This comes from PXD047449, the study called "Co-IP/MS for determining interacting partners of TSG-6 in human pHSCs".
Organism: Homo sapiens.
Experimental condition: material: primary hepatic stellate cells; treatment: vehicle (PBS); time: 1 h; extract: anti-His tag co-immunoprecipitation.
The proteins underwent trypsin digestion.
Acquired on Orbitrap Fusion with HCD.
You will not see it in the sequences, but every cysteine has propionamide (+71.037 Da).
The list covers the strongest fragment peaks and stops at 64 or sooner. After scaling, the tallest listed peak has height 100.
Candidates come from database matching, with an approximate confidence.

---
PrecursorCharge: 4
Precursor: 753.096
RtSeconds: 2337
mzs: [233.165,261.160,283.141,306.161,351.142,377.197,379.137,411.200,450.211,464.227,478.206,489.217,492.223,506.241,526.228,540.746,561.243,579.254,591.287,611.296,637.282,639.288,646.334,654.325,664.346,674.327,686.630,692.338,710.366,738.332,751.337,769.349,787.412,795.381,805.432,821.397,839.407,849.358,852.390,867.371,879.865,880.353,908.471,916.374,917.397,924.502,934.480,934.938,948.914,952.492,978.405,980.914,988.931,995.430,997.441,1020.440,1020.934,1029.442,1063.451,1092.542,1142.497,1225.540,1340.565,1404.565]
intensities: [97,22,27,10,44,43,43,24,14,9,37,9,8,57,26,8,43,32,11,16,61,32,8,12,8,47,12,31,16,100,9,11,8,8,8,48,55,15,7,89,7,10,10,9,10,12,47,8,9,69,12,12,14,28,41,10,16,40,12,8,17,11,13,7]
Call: FLSN[-17.0265]GHVTIPGQQDKDM[+15.9949]FQETMEAMR - 0.55; else FLSN[-17.0265]GHVTIP[+15.9949]GQQDKDMFQETMEAMR - 0.15
Neutral mass: 3008.355 Da
Peak labels, taking the likeliest candidate: 306.161 y2; 377.197 y3; 506.241 y4; 637.282 y5; 738.332 y6; 867.371 y7; 995.430 y8; 1142.497 y9; 1404.565 y11; 980.914 y16++; 1029.442 y17++; 686.630 y17+++; 261.160 b2; 639.288 b6; 839.407 b8; 952.492 b9; 489.217 y4-NH3; 849.358 y7-H2O; 978.405 y8-NH3; 1225.540 y10-CH4SO; 1340.565 y11-CH4SO; 879.865 y14-NH3++; 948.914 y16-CH4SO++; 997.441 y17-CH4SO++; 1020.440 y17-H2O++; 1020.934 y17-NH3++; 821.397 b8-H2O; 411.200 b8-H2O++; 934.480 b9-H2O; 233.165 a2; 611.296 a6; 924.502 a9; 283.141 int PGQ; 379.137 int SN[-17.0265]GH; 526.228 int PGQQD; 654.325 int PGQQDK